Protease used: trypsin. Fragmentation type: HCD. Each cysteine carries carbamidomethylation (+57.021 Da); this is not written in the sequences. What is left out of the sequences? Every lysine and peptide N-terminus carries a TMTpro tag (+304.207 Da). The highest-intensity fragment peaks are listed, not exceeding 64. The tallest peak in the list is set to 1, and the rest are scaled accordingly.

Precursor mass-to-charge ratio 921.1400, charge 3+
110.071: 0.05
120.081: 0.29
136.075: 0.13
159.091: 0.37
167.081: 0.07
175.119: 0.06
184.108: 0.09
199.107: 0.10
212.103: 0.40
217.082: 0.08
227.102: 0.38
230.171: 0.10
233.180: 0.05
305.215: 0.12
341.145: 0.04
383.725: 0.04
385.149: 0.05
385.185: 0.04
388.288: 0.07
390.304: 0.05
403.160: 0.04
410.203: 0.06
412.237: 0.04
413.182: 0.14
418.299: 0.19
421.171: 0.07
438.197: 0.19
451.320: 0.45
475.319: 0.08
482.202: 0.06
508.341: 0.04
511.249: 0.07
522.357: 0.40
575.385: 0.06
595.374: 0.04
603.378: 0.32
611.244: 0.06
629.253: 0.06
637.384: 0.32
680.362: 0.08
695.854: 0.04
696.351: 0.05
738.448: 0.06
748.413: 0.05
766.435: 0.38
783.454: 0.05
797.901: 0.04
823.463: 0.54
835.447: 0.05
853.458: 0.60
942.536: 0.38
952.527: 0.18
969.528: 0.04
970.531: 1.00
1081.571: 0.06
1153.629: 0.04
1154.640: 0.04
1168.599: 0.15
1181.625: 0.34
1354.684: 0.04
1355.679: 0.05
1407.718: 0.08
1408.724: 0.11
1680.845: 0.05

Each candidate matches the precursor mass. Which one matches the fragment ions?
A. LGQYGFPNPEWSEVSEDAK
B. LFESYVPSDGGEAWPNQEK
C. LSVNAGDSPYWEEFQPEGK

Answer: A
Tally of matched b and y ions: 17 for A, 2 for B and 4 for C.

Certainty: high, 99%
Matched peaks:
- b6, 970.531
- y5, 853.458
- b5, 823.463
- y1, 451.320
- int PN, 212.103
- y2, 522.357
- b4, 766.435
- a6, 942.536
- int PE, 227.102
- imm. W, 159.091
- b8, 1181.625
- b3, 603.378
- y3, 637.384
- imm. F, 120.081
- int PNPE, 438.197
- b1, 418.299
- y6, 952.527
- y8, 1168.599
- int PEW, 413.182
- imm. Y, 136.075
- tag ion, 305.215
- b10 iso1, 1408.724
- int PE-CO, 199.107
- int PN-CO, 184.108
- int SE, 217.082
- b10, 1407.718
- b2, 475.319
- y7, 1081.571
- int PEWSE, 629.253
- a4, 738.448
- a3, 575.385
- int EWS-H2O, 385.149
- a1, 390.304
- y9 iso1, 1355.679
- y5-H2O, 835.447
- b12, 1680.845
- y4-H2O, 748.413
- int NPE, 341.145
- y9, 1354.684
- a8 iso1, 1154.640
- a8, 1153.629
- int EWS, 403.160